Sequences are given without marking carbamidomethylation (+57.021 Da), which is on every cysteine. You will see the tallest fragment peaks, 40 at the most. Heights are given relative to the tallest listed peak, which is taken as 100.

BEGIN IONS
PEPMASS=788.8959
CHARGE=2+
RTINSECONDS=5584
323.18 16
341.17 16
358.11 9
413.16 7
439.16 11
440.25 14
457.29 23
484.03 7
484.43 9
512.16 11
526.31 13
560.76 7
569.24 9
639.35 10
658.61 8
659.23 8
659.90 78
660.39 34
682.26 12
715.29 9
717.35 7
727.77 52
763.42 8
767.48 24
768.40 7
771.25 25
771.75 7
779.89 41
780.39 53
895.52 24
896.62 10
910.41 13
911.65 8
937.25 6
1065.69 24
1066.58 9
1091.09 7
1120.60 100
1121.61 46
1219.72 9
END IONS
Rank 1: QTQVPIFADLSDSR (90%)
Modifications: none
Molecular formula: C68H109N19O24
Theoretical neutral mass: 1575.7893 Da
Precursor mass error: -7.6 ppm
Measured neutral mass: 1575.777 Da
Residues whose order the peaks leave open: Q1-Q3, A8-R14
Ions assigned:
b3-NH3 341.17
b3 358.11
b4-H2O 439.16
b4-NH3 440.25
b4 457.29
y9^2+ 512.16
a5 526.31
y10^2+ 560.76
a6 639.35
y7 763.42
parent-H2O^2+ 780.39
y8 910.41
y10 1120.60
y10 iso1 1121.61
y11 1219.72

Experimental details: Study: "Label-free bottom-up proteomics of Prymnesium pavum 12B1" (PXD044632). Species: Prymnesium parvum. Lyophilized cells lysed in urea/SDS buffer, sonicated, reduced (DTT), alkylated (IAA), trypsin digested; nanoLC C18 (150 mm) 183-min gradient, Orbitrap Fusion positive mode, data-dependent HCD with ion-trap MS2. Sample conditions: strain: 12B1; material: lyophilized cell pellet; extract: tryptic peptides (urea/SDS lysate). Proteins were cut into peptides with trypsin. These are CID spectra acquired on Orbitrap Fusion. The fragment scans are low resolution (about ±0.5 m/z).